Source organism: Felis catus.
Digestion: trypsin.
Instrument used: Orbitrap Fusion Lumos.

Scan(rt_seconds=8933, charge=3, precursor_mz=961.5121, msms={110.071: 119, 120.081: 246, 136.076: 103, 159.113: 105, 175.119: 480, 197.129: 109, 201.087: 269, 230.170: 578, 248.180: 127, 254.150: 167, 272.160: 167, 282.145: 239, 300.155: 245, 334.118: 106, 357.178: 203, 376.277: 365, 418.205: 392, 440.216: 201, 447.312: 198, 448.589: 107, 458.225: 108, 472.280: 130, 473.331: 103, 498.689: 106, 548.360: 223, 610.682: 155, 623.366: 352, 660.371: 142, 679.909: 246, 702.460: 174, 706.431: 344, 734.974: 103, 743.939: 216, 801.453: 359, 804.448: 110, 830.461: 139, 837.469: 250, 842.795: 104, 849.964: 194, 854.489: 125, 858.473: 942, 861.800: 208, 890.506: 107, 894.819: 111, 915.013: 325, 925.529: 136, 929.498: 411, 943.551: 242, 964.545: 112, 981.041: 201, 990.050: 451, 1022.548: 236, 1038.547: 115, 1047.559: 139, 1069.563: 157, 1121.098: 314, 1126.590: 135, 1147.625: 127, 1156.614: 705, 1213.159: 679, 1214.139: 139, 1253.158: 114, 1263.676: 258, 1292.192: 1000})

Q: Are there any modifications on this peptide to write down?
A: Modified: yes (acetylation on the N-terminus and a TMT 6/10/11-plex tag on K19).

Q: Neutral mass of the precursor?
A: A neutral mass of 2881.514 Da follows from (m/z − 1.00728) × 3.

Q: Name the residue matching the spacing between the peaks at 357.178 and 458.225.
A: Gap of 101.047 observed, consistent with residue mass 101.048 for threonine (T).

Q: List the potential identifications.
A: [+42.0106]-ASVGTLAFDEYGRPFLIIK[+229.1629]DQDR
Est. probability: 99%

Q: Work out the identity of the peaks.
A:
1292.192,y20++
1156.614,y17++
1213.159,y18++
230.170,intact tag
175.119,y1
990.050,y14++
418.205,y3
1121.098,y16++
201.087,b2
1263.676,y19++
679.909,y9-H2O++
120.081,immonium F
300.155,b3
282.145,b3-H2O
861.800,y20+++
357.178,b4
440.216,b5-H2O
981.041,y14-H2O++
272.160,a3
1047.559,y15++
925.529,y13++
894.819,y21+++
458.225,b5
136.076,immonium Y